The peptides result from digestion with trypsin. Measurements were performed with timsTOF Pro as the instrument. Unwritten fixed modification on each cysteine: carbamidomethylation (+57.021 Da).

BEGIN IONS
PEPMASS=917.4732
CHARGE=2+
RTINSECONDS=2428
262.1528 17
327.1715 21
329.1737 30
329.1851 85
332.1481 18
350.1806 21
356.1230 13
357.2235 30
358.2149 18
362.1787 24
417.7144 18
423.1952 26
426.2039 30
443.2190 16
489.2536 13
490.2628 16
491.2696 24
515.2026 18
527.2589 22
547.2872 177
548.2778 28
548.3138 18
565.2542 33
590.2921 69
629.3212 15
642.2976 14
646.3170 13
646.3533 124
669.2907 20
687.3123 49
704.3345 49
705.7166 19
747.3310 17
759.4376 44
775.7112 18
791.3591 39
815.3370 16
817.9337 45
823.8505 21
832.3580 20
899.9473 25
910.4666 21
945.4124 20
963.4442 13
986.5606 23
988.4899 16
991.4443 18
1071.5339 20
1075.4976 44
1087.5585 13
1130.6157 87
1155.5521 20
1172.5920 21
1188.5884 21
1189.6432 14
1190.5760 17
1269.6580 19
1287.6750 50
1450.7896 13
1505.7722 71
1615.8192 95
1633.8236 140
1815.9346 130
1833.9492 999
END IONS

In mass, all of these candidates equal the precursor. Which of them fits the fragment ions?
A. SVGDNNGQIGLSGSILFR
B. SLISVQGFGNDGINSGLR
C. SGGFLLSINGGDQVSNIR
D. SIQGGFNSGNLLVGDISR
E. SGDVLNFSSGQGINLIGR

Answer: D, SIQGGFNSGNLLVGDISR. Matches (b and y ions) = 0 for A, 1 for B, 1 for C, 17 for D and 0 for E.

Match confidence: 99%
Ion assignments: 262.1528 (y2) | 329.1851 (b3) | 357.2235 (y3-H2O) | 358.2149 (y3-NH3) | 426.2039 (b5-NH3) | 443.2190 (b5) | 490.2628 (y4) | 547.2872 (y5) | 590.2921 (b6) | 629.3212 (y6-NH3) | 646.3533 (y6) | 687.3123 (b7-NH3) | 704.3345 (b7) | 759.4376 (y7) | 791.3591 (b8) | 945.4124 (b10-NH3) | 986.5606 (y9) | 1075.4976 (b11) | 1130.6157 (y11) | 1188.5884 (b12) | 1269.6580 (b13-H2O) | 1287.6750 (b13) | 1505.7722 (y15) | 1615.8192 (y16-H2O) | 1633.8236 (y16) | 1833.9492 (parent)